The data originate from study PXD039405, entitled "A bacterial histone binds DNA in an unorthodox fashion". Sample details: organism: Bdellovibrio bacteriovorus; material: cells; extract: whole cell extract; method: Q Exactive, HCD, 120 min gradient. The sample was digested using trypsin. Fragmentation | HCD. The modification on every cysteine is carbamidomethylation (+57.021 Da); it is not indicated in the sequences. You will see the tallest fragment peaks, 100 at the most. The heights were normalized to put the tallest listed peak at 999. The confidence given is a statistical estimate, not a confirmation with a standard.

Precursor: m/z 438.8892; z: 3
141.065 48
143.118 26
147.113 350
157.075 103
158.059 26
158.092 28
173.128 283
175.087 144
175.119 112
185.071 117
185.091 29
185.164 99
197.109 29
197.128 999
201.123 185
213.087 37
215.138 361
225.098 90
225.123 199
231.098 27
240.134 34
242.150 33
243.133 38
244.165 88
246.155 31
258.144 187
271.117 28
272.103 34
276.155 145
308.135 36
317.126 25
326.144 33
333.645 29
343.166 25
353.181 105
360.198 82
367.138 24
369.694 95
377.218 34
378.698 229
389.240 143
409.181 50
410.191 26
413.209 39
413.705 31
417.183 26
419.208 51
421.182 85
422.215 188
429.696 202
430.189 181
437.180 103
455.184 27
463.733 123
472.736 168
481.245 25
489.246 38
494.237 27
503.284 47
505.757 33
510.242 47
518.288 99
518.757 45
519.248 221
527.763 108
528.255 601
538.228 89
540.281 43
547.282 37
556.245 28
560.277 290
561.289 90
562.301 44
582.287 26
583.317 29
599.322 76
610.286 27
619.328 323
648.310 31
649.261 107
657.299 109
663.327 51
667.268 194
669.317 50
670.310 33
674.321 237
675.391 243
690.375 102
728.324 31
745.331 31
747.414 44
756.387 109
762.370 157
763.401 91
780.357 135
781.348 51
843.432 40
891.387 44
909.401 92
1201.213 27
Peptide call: ELQTSHTELEK
Confidence in the match: very strong
Molecular formula: C55H91N15O22 | Theoretical neutral mass: 1313.6463 Da | Explained intensity: 38% | Bonds covered: 9 of 10 | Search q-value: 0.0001 | Protein match: Large Ala/Glu-rich protein (Bd1169, Q6MNR9) | Protein positions: 446-456 | Species: Bdellovibrio bacteriovorus | Observed mass: 1313.646 Da | Residues the ladder does not order: E1-L2
Identified fragments:
- y1, 147.113
- a2, 215.138
- b2-H2O, 225.123
- b2, 243.133
- y2-H2O, 258.144
- y2, 276.155
- int TSH-H2O, 308.135
- int TSH, 326.144
- b3-H2O, 353.181
- y6-H2O++, 369.694
- y6++, 378.698
- y3, 389.240
- y7-H2O++, 413.209
- y7-NH3++, 413.705
- y7++, 422.215
- y8-H2O++, 463.733
- y8++, 472.736
- y4, 518.288
- y9-H2O++, 527.763
- y9-NH3++, 528.255
- y5, 619.328
- y6, 756.387
- b7-NH3, 780.357
- y7, 843.432
- b8-NH3, 909.401